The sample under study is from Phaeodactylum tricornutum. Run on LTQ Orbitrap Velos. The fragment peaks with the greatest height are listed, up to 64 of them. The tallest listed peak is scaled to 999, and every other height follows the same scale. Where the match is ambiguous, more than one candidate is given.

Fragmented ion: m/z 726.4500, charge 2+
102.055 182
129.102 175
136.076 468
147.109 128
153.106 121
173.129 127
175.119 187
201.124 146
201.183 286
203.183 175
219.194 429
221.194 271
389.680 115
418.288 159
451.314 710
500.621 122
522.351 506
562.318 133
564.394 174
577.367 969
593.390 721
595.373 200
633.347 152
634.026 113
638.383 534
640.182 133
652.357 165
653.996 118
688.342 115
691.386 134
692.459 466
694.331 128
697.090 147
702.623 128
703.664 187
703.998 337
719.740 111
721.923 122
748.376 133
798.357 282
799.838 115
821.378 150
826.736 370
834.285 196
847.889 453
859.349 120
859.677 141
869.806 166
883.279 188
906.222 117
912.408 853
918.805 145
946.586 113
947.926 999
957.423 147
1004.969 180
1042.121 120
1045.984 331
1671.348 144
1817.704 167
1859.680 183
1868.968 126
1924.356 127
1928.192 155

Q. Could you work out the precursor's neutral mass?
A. That works out to 1450.885 Da: (m/z − 1.00728) × 2.

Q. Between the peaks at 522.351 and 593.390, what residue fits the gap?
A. The interval measures 71.039 and matches alanine (A), residue mass 71.037.

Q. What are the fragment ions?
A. 451.314 = y1; 522.351 = y2; 593.390 = y3; 692.459 = y4

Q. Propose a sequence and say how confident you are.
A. [iTRAQ8plex]-DSPRVAAK[iTRAQ8plex] - 0.90